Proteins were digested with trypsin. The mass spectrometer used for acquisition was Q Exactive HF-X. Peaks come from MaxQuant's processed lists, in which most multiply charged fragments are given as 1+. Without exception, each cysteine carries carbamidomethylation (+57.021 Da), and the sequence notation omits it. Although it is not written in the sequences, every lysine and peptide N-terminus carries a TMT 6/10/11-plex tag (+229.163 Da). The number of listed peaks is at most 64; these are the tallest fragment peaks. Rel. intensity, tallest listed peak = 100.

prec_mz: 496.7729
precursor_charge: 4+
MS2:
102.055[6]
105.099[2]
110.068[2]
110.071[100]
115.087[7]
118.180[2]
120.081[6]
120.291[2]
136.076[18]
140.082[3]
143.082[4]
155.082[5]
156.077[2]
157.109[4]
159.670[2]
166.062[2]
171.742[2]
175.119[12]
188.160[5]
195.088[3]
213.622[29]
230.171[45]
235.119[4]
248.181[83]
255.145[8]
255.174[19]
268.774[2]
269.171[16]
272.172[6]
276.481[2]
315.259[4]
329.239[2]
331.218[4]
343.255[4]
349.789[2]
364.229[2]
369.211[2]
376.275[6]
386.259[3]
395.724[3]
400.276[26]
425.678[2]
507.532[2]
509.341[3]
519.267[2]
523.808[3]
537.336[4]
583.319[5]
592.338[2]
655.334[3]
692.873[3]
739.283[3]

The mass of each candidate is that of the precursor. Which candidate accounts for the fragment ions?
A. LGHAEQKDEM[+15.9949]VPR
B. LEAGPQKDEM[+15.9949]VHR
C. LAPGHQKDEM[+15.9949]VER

Option A. Matches (b and y ions) = 7 for A, 3 for B and 2 for C.

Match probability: 0.99
Peaks accounted for:
| m/z | ion |
|---|---|
| 102.055 | imm(E) |
| 110.071 | imm(H) |
| 157.109 | y1-18 |
| 175.119 | y1 |
| 230.171 | intact tag |
| 255.145 | y2-17 |
| 269.171 | b3^2 |
| 272.172 | y2 |
| 315.259 | a1 |
| 343.255 | b1 |
| 369.211 | b5^2 |
| 400.276 | b2 |
| 509.341 | a3 |
| 537.336 | b3 |
| 583.319 | y5-64 |